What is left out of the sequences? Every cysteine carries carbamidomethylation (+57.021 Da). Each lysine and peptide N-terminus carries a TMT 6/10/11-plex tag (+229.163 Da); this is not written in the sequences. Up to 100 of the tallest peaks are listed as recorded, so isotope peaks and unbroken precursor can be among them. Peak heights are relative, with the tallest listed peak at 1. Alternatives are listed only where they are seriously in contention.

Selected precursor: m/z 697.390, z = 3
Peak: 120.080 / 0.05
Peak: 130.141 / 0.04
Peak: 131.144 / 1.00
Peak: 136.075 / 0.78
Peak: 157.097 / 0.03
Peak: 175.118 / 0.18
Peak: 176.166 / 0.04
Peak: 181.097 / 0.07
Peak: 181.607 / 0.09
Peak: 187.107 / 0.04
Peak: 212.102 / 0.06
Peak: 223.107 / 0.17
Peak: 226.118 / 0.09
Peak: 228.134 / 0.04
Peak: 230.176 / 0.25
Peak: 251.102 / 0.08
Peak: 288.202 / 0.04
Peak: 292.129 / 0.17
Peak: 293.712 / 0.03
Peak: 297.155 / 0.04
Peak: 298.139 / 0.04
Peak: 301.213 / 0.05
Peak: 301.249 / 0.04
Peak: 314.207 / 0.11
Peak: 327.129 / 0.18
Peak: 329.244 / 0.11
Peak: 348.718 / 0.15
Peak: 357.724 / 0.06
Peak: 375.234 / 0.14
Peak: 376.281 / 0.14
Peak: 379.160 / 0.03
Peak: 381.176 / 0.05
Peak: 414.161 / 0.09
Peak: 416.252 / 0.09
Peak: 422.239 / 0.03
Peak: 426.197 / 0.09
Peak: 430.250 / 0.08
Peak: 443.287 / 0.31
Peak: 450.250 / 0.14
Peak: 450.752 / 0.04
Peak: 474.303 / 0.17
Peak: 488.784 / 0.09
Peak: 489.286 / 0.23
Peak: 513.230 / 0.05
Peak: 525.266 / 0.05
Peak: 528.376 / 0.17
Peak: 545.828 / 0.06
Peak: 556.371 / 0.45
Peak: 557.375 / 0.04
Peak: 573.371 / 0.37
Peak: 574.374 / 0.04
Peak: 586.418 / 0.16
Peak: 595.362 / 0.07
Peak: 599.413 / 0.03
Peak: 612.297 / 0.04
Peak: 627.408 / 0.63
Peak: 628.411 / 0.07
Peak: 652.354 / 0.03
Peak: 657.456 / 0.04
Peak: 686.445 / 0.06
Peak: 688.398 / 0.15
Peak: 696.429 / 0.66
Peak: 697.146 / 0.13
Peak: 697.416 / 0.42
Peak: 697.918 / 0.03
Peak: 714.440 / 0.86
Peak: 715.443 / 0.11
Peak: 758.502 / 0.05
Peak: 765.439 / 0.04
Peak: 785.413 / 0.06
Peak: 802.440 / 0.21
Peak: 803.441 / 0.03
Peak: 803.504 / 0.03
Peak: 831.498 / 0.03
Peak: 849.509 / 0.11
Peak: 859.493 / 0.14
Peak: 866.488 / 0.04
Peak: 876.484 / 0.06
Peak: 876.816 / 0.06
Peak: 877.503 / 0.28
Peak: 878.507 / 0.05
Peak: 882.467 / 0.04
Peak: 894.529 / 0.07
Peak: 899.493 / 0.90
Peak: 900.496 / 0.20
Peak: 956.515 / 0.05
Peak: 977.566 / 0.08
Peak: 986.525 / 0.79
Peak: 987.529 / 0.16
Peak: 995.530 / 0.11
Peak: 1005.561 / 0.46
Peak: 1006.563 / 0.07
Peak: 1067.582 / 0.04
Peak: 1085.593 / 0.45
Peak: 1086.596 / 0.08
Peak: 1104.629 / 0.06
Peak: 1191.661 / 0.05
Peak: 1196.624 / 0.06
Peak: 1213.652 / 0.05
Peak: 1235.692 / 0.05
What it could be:
1. VNIASYQVSPNDVVSIR, 0.99
Matched intensity: 65% | Cleavages seen: 13 of 16 | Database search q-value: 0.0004 | Species: Escherichia coli | Measured neutral mass: 2089.148 Da | Termini: one end was not made by the enzyme
Matched peaks:
- reporter ion, 130.141
- reporter ion, 131.144
- imm Y, 136.075
- y1, 175.118
- internal-VS, 187.107
- internal-PN, 212.102
- internal-SY-CO, 223.107
- internal-NI, 228.134
- internal-SY, 251.102
- y2, 288.202
- internal-YQ, 292.129
- internal-PND, 327.129
- y3, 375.234
- internal-SYQ, 379.160
- internal-SPND, 414.161
- internal-PNDV, 426.197
- y8²⁺, 450.250
- y8²⁺ isotope, 450.752
- y4, 474.303
- internal-PNDVV, 525.266
- y5, 573.371
- y5 isotope, 574.374
- internal-PNDVVS, 612.297
- b4, 627.408
- b4 isotope, 628.411
- y6, 688.398
- b5, 714.440
- b5 isotope, 715.443
- y7-NH3, 785.413
- y7, 802.440
- y7 isotope, 803.441
- b6-H2O, 859.493
- b6, 877.503
- b6 isotope, 878.507
- y8-NH3, 882.467
- y8, 899.493
- y8 isotope, 900.496
- a7, 977.566
- y9, 986.525
- y9 isotope, 987.529
- b7, 1005.561
- b7 isotope, 1006.563
- y10-H2O, 1067.582
- y10, 1085.593
- y10 isotope, 1086.596
- b8, 1104.629
- b9, 1191.661
- y11-NH3, 1196.624
- y11, 1213.652

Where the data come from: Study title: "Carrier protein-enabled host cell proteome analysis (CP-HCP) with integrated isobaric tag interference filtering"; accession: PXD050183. Source organism: Escherichia coli. Protease used: trypsin. Mass spectrometer Orbitrap Fusion, fragmentation HCD.